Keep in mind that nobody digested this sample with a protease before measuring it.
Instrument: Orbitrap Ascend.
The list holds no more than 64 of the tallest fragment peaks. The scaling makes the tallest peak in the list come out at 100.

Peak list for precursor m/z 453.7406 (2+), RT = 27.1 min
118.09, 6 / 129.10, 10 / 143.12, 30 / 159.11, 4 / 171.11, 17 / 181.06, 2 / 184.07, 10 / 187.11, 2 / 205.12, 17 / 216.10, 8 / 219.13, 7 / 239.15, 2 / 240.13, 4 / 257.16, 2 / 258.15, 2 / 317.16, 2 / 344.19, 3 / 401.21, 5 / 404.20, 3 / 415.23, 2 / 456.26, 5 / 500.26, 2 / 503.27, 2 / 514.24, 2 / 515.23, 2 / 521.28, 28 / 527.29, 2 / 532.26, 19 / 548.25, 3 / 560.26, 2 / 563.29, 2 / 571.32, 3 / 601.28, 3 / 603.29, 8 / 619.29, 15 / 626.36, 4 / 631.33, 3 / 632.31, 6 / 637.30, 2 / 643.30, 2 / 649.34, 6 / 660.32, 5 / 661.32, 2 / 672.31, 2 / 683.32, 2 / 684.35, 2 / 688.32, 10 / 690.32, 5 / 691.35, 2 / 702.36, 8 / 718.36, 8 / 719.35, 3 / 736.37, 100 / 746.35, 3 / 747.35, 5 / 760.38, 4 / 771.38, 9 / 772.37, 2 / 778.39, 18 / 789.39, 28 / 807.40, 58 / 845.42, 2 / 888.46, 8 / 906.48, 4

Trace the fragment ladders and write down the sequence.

The precursor appears at m/z 453.7406 with charge 2+; its neutral mass is 905.467 Da.

y ions in order from the C-terminus, measured from water plus a proton (19.018):
y1 118.09: +99.07 = V
y2 205.12: +87.03 = S
y(n) 521.28: +316.16 = a gap (residues unknown)
y(n) 649.34: +128.06 = Q
y(n) 736.37: +87.03 = S
y(n) 807.40: +71.03 = A
Last y ion to whole peptide (MH+): 99.07 = V

From the N-terminus, the b series, with one proton (1.007) as its origin:
b2 171.11: +170.10 = a gap that could be A + V, or G + L/I
b3 258.15: +87.04 = S
b(n) 571.32: +313.17 = a gap (residues unknown)
b(n) 702.36: +131.04 = M
b(n) 789.39: +87.03 = S
MH+ minus water minus the last b ion: 99.07 = V

Joining the ladders at b 571.32 and y 521.28: 185.12 = a gap that could be G + K

What the steps support is VASQ<185.12>MSV; they leave the rest open.

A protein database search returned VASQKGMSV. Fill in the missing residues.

KG weighs 185.116, for the gap of 185.12.
Peptide mass: 905.464 Da (calculated).

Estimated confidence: 0.99
Annotated peaks: 118.09 y1, 143.12 a2, 171.11 b2, 187.11 y2-H2O, 205.12 y2, 216.10 SQ internal, 240.13 b3-H2O, 257.16 QK internal, 258.15 b3, 317.16 KGM internal, 344.19 SQK internal, 401.21 SQKG internal, 404.20 KGMS internal, 415.23 ASQK internal, 503.27 y5-H2O, 521.28 y5, 571.32 b6, 631.33 y6-H2O, 632.31 y6-NH3, 649.34 y6, 684.35 b7-H2O, 702.36 b7, 718.36 y7-H2O, 736.37 y7, 771.38 b8-H2O, 772.37 b8-NH3, 789.39 b8, 807.40 y8, 906.48 parent